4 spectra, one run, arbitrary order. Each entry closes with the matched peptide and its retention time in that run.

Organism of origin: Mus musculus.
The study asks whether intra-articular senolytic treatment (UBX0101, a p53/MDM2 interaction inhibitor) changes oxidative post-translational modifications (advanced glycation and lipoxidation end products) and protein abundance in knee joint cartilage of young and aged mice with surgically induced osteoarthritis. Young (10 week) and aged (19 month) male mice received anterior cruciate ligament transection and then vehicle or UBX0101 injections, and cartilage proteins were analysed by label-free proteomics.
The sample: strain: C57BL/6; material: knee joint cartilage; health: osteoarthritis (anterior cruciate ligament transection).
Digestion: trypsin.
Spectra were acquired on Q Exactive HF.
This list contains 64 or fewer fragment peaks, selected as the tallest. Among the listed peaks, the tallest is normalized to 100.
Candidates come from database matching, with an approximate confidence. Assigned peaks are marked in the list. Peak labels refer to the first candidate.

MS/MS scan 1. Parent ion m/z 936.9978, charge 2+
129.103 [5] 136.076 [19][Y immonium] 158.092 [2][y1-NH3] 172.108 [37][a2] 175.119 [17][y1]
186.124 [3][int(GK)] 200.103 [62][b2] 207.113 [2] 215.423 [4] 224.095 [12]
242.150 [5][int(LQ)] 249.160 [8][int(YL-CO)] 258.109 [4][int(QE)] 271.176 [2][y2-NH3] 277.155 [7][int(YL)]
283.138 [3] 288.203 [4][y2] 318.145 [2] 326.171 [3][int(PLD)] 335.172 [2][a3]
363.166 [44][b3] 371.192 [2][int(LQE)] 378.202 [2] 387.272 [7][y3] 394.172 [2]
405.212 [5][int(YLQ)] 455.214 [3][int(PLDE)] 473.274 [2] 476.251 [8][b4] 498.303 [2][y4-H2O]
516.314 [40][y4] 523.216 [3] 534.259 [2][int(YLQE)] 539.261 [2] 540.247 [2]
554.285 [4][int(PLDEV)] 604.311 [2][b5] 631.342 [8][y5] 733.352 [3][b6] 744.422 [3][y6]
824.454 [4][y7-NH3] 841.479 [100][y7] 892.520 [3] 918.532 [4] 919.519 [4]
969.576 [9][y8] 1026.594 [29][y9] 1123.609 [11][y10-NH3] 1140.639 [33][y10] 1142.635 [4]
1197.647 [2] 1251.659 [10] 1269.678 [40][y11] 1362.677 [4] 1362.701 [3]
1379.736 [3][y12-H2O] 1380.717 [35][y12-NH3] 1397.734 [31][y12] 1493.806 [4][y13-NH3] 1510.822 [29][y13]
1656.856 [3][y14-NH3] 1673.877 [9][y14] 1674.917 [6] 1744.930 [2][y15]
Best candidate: (cam)-AAYLQENGKPLDEVLR [0.90]
Recorded at 36.9 min

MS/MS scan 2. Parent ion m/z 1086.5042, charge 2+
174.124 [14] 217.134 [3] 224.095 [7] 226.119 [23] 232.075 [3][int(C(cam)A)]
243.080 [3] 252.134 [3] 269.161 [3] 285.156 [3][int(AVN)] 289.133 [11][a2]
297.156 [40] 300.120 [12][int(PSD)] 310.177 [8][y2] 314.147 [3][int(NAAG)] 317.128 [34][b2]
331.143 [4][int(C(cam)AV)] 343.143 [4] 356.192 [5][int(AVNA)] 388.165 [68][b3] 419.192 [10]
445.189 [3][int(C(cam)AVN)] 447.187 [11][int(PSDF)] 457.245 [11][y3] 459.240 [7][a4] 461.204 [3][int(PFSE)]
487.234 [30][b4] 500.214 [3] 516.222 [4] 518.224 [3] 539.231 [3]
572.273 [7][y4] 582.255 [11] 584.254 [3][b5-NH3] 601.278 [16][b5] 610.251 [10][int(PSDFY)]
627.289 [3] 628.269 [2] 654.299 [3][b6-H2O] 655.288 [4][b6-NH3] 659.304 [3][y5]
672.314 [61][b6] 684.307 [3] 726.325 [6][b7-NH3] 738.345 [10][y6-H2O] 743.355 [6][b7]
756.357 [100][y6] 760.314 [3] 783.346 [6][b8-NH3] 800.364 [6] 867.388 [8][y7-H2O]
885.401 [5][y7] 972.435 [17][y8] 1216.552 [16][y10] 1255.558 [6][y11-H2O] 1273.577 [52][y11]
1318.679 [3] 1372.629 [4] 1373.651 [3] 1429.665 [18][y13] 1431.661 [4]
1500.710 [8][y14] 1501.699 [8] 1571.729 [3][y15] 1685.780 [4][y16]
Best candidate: (cam)-VC(cam)AVNAAGVGPFSEPSDFYK [0.85]
Recorded at 43.8 min

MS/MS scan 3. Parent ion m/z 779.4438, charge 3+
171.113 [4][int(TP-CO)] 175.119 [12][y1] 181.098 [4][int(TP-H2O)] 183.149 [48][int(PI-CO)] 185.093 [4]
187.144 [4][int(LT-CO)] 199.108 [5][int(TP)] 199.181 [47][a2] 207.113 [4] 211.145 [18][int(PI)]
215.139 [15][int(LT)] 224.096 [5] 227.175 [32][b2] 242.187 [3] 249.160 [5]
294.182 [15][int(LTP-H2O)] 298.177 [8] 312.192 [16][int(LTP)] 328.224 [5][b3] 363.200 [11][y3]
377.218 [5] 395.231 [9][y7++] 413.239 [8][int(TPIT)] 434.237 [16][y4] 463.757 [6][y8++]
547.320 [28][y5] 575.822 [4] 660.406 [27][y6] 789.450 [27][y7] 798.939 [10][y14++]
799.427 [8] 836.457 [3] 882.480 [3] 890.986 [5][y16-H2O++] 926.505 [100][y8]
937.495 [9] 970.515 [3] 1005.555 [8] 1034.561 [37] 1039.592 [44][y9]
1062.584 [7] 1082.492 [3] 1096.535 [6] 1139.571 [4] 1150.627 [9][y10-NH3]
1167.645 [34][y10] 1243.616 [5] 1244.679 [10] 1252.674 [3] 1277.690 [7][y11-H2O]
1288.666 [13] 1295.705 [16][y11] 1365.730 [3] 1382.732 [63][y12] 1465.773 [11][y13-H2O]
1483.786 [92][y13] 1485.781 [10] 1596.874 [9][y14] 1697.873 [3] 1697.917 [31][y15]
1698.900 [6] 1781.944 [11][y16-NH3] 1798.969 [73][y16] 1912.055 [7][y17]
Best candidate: LLTPITTLTSQQIHQ(deam)ILASTR [0.99]
Recorded at 56.9 min

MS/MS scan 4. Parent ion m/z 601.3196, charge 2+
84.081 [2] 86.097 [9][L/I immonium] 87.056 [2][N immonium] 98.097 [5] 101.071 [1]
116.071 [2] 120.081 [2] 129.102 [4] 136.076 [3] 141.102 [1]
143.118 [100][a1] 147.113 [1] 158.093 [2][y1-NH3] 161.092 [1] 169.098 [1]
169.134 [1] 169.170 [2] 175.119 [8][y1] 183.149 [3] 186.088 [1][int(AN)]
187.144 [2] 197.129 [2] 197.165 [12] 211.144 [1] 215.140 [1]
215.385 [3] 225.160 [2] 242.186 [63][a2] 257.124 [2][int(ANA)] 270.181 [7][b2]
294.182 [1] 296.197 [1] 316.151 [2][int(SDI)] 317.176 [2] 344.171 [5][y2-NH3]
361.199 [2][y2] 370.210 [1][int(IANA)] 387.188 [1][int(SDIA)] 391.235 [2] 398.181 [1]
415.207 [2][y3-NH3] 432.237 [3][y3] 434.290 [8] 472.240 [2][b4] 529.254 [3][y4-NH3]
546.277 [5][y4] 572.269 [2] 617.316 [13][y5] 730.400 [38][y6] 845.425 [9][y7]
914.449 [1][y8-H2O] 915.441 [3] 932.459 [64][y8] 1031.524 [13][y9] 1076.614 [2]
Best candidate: (cam)-LVSDIANAWR [0.85]
Recorded at 38.6 min